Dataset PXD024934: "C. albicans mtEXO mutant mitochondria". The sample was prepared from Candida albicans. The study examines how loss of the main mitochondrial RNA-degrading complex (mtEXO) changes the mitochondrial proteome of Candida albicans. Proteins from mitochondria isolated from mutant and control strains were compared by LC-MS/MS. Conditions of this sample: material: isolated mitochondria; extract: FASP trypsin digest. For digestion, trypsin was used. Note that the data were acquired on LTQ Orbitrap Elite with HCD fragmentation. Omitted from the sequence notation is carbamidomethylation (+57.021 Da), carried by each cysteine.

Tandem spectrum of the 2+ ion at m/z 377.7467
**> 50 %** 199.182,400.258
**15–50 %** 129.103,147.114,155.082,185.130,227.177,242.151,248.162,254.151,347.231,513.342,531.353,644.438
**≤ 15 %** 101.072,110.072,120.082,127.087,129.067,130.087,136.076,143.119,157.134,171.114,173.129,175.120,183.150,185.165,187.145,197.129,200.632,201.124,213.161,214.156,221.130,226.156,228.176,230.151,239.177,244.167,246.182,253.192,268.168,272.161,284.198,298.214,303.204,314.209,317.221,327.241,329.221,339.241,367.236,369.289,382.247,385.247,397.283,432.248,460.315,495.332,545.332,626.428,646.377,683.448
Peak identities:
147.11 → y1
246.18 → y2
303.20 → y3
400.26 → y4
200.63 → y4++
513.34 → y5
626.43 → y6
683.45 → y7
129.07 → b2
242.15 → b3
129.10 → y1-H2O
130.09 → y1-NH3
382.25 → y4-H2O
101.07 → a2
214.16 → a3
254.15 → internal-PGV
268.17 → internal-IPG
284.20 → internal-GLI
367.24 → internal-IPGV
Proposed peptide: AGLIPGVK, 0.99
Modifications: none | Backbone bonds with an ion: 7 of 7 | Taxon: Candida albicans | Observed mass: 753.479 Da | Order not fixed by the main ion series: none